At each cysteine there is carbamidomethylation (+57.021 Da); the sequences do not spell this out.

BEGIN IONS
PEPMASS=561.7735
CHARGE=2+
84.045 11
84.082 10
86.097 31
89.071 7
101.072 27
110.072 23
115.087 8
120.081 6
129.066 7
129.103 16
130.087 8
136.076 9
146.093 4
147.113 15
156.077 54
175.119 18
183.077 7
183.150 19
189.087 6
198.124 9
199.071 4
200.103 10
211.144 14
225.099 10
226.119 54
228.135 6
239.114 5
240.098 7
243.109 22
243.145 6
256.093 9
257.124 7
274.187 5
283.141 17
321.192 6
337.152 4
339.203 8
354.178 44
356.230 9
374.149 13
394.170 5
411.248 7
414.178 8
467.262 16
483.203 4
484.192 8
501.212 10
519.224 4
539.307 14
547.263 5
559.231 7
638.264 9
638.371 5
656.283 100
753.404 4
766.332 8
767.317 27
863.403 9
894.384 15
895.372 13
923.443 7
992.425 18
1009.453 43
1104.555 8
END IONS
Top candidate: LPQQPGQMSH
Reliability: high
Modified residues: none
Formula: C47H75N15O15S
Theoretical neutral mass: 1121.5288 Da
Matched intensity: 71%
Bonds covered: 8 of 9
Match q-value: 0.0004
Protein match: Clathrin heavy chain (SMACR_05963, A0A8S8ZQY1)
Organism: Sordaria macrospora
Observed mass: 1121.532 Da
Ions assigned: 84.05 -> imm Q-NH3, 86.10 -> imm L/I, 101.07 -> imm Q, 110.07 -> imm H, 156.08 -> y1, 183.15 -> a2, 198.12 -> int PQ-CO, 211.14 -> b2, 225.10 -> y2-H2O, 226.12 -> int PQ, 243.11 -> y2, 257.12 -> int QQ, 283.14 -> int QPG, 321.19 -> b3-H2O, 339.20 -> b3, 354.18 -> int PQQ, 374.15 -> y3, 414.18 -> int PGQM, 467.26 -> b4, 501.21 -> int PGQMS, 559.23 -> y5, 656.28 -> y6, 766.33 -> y7-H2O, 767.32 -> y7-NH3, 863.40 -> b8-NH3, 894.38 -> y8-H2O, 895.37 -> y8-NH3, 992.43 -> y9-NH3, 1009.45 -> y9

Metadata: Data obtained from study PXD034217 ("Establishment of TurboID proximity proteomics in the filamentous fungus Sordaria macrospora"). The sample originates from Sordaria macrospora. Mycelium ground in liquid nitrogen, lysed, SDS-denatured; biotinylated proteins enriched on Strep-Tactin Sepharose, short SDS-PAGE, in-gel trypsin digest, C18 StageTips; nanoLC C18 50 cm, Q Exactive HF, HCD, label-free quantification (MaxQuant). Recorded for this sample: material: mycelium; medium: Sordaria Westergaard's medium with 50 nM biotin and 40 mg/L arginine; time: 4 days growth; treatment: biotin boost 10 µM, 30 min; extract: biotin affinity purification (Strep-Tactin). The sample was digested using trypsin. Run on Q Exactive HF. Peaks come from MaxQuant's processed lists, in which most multiply charged fragments are given as 1+.